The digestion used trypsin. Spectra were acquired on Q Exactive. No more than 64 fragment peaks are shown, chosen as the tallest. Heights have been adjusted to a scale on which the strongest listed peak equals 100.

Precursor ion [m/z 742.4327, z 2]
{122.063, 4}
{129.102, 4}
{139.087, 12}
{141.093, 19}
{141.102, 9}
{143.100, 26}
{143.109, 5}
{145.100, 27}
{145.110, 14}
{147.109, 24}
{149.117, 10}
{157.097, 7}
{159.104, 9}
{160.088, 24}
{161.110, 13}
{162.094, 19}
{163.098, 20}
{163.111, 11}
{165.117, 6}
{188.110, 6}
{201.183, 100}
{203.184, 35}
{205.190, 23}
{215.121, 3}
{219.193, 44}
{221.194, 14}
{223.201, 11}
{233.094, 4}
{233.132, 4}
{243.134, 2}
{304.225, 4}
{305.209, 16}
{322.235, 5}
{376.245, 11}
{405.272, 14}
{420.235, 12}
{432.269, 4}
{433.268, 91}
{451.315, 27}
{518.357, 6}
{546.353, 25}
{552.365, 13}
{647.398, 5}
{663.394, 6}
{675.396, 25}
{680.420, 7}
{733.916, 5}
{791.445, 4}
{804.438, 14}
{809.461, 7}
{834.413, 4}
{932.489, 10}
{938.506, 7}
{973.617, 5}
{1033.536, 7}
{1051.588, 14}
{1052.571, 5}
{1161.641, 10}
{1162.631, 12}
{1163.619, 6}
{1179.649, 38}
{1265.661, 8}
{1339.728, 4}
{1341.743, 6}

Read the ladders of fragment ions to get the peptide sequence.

The neutral mass is 1482.851 Da for the 2+ precursor at m/z 742.4327.

y ladder, read from the C-terminal end, beginning with water plus a proton (19.018):
y1 451.315: +432.297 = K(+304.21)
y2 552.365: +101.050 = T
y3 680.420: +128.055 = Q
y4 809.461: +129.041 = E
y5 938.506: +129.045 = E
y6 1051.588: +113.082 = L/I
Last y -> MH+ (whole peptide): 432.27 = Q with the terminal +304.21

Start at 1.007 (a proton) and follow the b series from the N-terminus:
b1 433.268: +432.261 = Q with the terminal +304.21
b2 546.353: +113.085 = L/I
b3 675.396: +129.043 = E
b4 804.438: +129.042 = E
b5 932.489: +128.051 = Q
b6 1033.536: +101.047 = T
How far from the last b ion to MH+ minus water? 432.31 = K(+304.21)

The match is the peptide (+304.21)-QIEEQTK(+304.21). Its calculated mass is 1482.850 Da. Note that the steps do not separate L from I.

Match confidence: 0.99
Peak labels: 305.209 is cleaved tag, 405.272 is a1, 433.268 is b1, 451.315 is y1, 518.357 is a2, 546.353 is b2, 552.365 is y2, 647.398 is a3, 663.394 is y3-NH3, 675.396 is b3, 680.420 is y3, 733.916 is precursor-NH3++, 791.445 is y4-H2O, 804.438 is b4, 809.461 is y4, 932.489 is b5, 938.506 is y5, 1033.536 is b6, 1051.588 is y6